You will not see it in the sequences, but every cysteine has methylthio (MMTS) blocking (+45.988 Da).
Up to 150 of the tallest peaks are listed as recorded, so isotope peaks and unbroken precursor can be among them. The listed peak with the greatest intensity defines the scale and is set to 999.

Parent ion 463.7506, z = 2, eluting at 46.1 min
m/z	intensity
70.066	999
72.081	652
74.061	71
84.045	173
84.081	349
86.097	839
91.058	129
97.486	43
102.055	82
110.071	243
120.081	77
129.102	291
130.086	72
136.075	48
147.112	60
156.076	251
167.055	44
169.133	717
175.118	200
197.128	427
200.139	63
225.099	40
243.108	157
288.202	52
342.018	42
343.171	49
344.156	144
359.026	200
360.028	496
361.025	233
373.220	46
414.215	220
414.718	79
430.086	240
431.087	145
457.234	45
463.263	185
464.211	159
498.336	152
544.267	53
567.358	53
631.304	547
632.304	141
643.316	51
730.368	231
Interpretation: VPVSSITSH (very strong)
Mods: none
Calculated mass: 925.4869 Da
Explained intensity: 61%
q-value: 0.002
Protein: Signal transduction protein MDG1 (MDG1, P53885)
Species: Saccharomyces cerevisiae
Measured neutral mass: 925.487 Da
Cleavage: one end was not made by the enzyme
Fragment ions: 70.066 = immonium P | 72.081 = immonium V | 74.061 = immonium T | 86.097 = immonium L/I | 110.071 = immonium H | 156.076 = y1 | 169.133 = a2 | 197.128 = b2 | 225.099 = y2-H2O | 243.108 = y2 | 344.156 = y3 | 414.215 = y8^2 | 414.718 = y8^2 13C | 457.234 = y4 | 544.267 = y5 | 631.304 = y6 | 632.304 = y6 13C | 730.368 = y7

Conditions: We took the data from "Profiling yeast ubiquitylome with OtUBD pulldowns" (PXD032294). Species: Saccharomyces cerevisiae. Peptides were produced with trypsin as the protease. Data acquired on Q Exactive.